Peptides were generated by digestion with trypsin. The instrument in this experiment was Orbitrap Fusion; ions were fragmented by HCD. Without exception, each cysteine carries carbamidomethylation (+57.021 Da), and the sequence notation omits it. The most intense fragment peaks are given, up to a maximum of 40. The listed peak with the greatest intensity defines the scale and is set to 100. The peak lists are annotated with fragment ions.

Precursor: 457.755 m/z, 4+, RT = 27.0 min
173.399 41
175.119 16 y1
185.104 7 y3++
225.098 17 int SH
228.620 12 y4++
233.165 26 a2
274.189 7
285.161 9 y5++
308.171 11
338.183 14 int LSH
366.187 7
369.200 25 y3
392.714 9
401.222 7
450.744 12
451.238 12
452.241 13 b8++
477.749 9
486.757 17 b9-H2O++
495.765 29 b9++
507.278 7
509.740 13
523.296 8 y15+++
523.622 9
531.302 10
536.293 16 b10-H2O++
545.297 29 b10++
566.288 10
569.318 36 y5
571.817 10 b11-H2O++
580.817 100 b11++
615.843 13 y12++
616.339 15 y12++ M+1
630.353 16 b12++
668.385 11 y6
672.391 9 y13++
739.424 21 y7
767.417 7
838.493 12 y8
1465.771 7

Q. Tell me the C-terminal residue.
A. Arginine (R)

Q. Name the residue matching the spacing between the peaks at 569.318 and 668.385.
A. The gap equals 99.067 and corresponds to valine (V), which has a residue mass of 99.068.

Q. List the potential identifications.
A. {"FLSHLPAHSVAVLSGHR": "99%"}

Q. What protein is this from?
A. Antiseptic resistance protein (qacA4, A0A0D8FQL6), residues 498 to 514.

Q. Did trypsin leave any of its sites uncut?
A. No missed sites.

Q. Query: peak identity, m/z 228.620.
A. The peak at m/z 228.620 is the ion y4++, which here means the last 4 residues (SGHR), charge 2+.